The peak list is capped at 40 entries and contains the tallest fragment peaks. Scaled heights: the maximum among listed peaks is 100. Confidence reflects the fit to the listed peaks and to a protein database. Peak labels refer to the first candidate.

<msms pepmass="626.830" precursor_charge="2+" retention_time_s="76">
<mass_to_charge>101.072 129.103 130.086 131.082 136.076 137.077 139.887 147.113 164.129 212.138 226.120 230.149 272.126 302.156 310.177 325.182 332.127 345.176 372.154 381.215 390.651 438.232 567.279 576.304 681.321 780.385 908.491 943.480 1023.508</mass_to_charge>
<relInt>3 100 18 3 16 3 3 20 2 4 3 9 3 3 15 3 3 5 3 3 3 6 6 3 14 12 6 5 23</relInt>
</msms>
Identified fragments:
129.103,y1-H2O
1023.508,y9
147.113,y1
130.086,y1-NH3
136.076,imm Y
310.177,y2
681.321,y6
780.385,y7
230.149,b2
438.232,y4
908.491,y8
567.279,y5
345.176,b3
943.480,b9
212.138,b2-H2O
372.154,internal NEGA
381.215,y3
576.304,y10(2+)
Best hit: TKDKVNEGAYK
Estimated confidence: 0.99
Modifications: none
Molecular formula: C54H89N15O19
Share of listed intensity explained: 89%
Bond coverage: 10 of 10
Neutral mass: 1251.645 Da
Residues whose order the peaks leave open: none

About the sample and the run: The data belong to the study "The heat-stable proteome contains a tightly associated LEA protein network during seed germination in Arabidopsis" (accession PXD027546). The sample was taken from Arabidopsis thaliana. Sample conditions: strain: Col-0; genotype: wild type; extract: heat-stable protein fraction. Protease: trypsin. Instrument and fragmentation method: Q Exactive HF, HCD.